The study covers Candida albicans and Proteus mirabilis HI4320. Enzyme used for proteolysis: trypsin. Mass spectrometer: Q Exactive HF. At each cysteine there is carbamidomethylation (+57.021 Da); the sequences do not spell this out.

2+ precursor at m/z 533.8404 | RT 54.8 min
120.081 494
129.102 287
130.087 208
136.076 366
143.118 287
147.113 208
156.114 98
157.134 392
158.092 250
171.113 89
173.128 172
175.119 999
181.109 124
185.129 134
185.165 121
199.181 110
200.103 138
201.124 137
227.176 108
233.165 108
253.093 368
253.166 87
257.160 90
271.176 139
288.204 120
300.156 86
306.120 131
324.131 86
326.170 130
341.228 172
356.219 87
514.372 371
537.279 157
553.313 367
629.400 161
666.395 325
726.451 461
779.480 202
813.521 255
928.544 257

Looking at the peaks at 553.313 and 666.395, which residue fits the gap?
The gap is 113.082, which matches leucine or isoleucine (L/I), residue mass 113.084.

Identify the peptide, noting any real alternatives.
ALRPDLIIR
ID confidence: confident, 99%

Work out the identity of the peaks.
{"175.119": "y1", "288.204": "y2", "514.372": "y4", "629.400": "y5", "726.451": "y6", "185.129": "b2", "341.228": "b3", "553.313": "b5", "666.395": "b6", "779.480": "b7", "158.092": "y1-NH3", "271.176": "y2-NH3", "157.134": "a2", "199.181": "internal-LI-CO", "227.176": "internal-LI", "326.170": "internal-PDL"}

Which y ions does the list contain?
y1, y2, y4, y5 and y6.

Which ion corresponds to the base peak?
The annotation at m/z 175.119 is y1, which stands for the last residue (R), charge 1+.